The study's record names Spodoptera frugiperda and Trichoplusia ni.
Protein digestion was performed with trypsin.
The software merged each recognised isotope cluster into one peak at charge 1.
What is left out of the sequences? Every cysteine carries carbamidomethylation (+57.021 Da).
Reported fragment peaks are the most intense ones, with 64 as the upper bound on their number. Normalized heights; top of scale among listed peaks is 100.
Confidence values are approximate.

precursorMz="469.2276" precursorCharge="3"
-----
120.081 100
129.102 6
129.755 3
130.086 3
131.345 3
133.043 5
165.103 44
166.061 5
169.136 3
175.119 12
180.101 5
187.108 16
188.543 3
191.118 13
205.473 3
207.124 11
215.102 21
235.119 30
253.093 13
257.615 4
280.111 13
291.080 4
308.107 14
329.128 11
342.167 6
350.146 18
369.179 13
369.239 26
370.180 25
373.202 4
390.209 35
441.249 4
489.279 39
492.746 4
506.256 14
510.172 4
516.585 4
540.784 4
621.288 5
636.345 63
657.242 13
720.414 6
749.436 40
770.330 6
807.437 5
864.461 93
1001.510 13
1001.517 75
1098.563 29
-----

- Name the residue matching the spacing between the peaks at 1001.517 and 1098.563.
  Observed difference: 97.046. Matching residue: proline (P). Residue mass: 97.053.

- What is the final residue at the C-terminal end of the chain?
  Arginine, i.e. R.

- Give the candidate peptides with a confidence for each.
  FCPHDLFVNTR 0.99

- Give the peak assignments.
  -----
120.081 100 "imm(F)"
129.102 6 "unknown"
129.755 3 "unknown"
130.086 3 "unknown"
131.345 3 "unknown"
133.043 5 "imm(C(cam))"
165.103 44 "unknown"
166.061 5 "unknown"
169.136 3 "unknown"
175.119 12 "y(1)"
180.101 5 "unknown"
187.108 16 "unknown"
188.543 3 "unknown"
191.118 13 "unknown"
205.473 3 "unknown"
207.124 11 "internal-PH-CO"
215.102 21 "unknown"
235.119 30 "internal-PH"
253.093 13 "internal-HD"
257.615 4 "unknown"
280.111 13 "a(2)"
291.080 4 "unknown"
308.107 14 "b(2)"
329.128 11 "b(5)(2+)"
342.167 6 "unknown"
350.146 18 "internal-PHD"
369.179 13 "unknown"
369.239 26 "unknown"
370.180 25 "unknown"
373.202 4 "unknown"
390.209 35 "y(3)"
441.249 4 "unknown"
489.279 39 "y(4)"
492.746 4 "y(8)-NH3(2+)"
506.256 14 "unknown"
510.172 4 "unknown"
516.585 4 "unknown"
540.784 4 "y(9)-H2O(2+)"
621.288 5 "y(10)-NH3(2+)"
636.345 63 "y(5)"
657.242 13 "b(5)"
720.414 6 "unknown"
749.436 40 "y(6)"
770.330 6 "b(6)"
807.437 5 "unknown"
864.461 93 "y(7)"
1001.510 13 "unknown"
1001.517 75 "y(8)"
1098.563 29 "y(9)"
-----